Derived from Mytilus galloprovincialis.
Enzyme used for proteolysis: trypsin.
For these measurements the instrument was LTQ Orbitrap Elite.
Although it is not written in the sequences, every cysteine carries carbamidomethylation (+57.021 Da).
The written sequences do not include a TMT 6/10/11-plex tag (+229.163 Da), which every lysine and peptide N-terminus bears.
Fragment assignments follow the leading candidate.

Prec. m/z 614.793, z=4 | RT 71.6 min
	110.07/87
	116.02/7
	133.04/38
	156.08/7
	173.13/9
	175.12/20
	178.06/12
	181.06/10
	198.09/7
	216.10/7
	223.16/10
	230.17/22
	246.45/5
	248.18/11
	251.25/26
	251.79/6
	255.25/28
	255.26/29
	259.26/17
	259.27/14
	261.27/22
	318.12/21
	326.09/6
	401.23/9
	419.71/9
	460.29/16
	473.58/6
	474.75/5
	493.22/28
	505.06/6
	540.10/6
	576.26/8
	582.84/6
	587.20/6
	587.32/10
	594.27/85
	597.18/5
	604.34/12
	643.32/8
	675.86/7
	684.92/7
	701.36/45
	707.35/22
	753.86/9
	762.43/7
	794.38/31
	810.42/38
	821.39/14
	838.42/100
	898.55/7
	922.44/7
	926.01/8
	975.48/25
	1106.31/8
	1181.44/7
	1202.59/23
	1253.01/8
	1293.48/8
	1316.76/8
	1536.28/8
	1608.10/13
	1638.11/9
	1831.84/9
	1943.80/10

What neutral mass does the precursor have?
By the relation M = (m/z − 1.00728) × 4, M is 2455.143 Da.

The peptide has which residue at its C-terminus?
Arginine (R)

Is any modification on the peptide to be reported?
The answer is no.

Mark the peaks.
175.12 -> y1 +R, 493.22 -> y4 +GTC, 594.27 -> y5 +T, 707.35 -> y6 +L, 794.38 -> y7 +S, 922.44 -> y8 +Q, 401.23 -> b2 +GN, 587.32 -> b3 +W, 701.36 -> b4 +N, 838.42 -> b5 +H, 419.71 -> b5²⁺, 975.48 -> b6 +H, 1202.59 -> b8 +IN, 318.12 -> y2-NH3, 576.26 -> y5-H2O, 821.39 -> b5-NH3, 643.32 -> b9-H2O²⁺, 810.42 -> a5, 198.09 -> internal NT-H2O, 216.10 -> internal NT, 110.07 -> imm. H, 133.04 -> imm. C(cam), 230.17 -> cleaved tag

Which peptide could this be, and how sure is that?
* GNWNHHINTACQSLTGTCR (99%)